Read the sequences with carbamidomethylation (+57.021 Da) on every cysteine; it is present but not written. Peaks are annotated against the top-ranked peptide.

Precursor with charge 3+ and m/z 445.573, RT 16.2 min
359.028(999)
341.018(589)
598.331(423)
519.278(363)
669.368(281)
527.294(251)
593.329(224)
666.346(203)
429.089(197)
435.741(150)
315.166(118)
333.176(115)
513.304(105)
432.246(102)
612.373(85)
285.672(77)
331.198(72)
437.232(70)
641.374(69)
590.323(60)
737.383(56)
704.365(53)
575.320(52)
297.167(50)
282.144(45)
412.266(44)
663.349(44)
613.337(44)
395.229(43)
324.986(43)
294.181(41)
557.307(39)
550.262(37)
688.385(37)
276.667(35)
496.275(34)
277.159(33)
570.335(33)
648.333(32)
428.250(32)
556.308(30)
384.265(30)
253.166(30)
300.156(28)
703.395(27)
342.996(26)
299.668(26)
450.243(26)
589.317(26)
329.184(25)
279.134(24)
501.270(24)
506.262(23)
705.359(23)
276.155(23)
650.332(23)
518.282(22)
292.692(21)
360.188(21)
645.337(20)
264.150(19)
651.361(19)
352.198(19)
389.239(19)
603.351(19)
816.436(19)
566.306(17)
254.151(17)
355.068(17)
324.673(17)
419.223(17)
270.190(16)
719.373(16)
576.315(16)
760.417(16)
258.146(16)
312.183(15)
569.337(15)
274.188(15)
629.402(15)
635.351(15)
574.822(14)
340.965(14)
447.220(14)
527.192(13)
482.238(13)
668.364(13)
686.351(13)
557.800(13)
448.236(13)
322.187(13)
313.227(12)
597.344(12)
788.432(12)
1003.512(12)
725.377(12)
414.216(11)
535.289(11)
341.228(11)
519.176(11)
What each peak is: 598.331 (b6) | 519.278 (y5) | 669.368 (b7) | 527.294 (b5) | 666.346 (y6) | 315.166 (y3-H2O) | 333.176 (y3) | 432.246 (y4) | 641.374 (a7) | 737.383 (y7) | 412.266 (b4) | 570.335 (a6) | 648.333 (y6-H2O) | 253.166 (b2-NH3) | 299.668 (b6^2) | 501.270 (y5-H2O) | 360.188 (y7-H2O^2) | 264.150 (b5^2) | 651.361 (b7-H2O) | 816.436 (b8) | 324.673 (y6-H2O^2) | 270.190 (b2) | 719.373 (y7-H2O) | 341.228 (b3)
Proposed peptide: LRAAN[+0.9840]AAFSVEGK
Reliability: 0.98
Mods: deamidation on N5
Calculated monoisotopic mass: 1333.6990 Da
Backbone bonds with an ion: 9 of 12
Protein match: Biotin/lipoic acid binding domain protein (MXAN_1110, Q1DDA3)
Location: 88-100
Observed mass: 1333.697 Da

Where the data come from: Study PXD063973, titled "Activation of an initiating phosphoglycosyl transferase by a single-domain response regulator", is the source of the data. The sample comes from Myxococcus xanthus DK 1622. Experimental condition: strain: DK1622 background; material: cells. Proteins were digested with trypsin. MS instrument: Orbitrap Exploris 480 | fragmentation: HCD.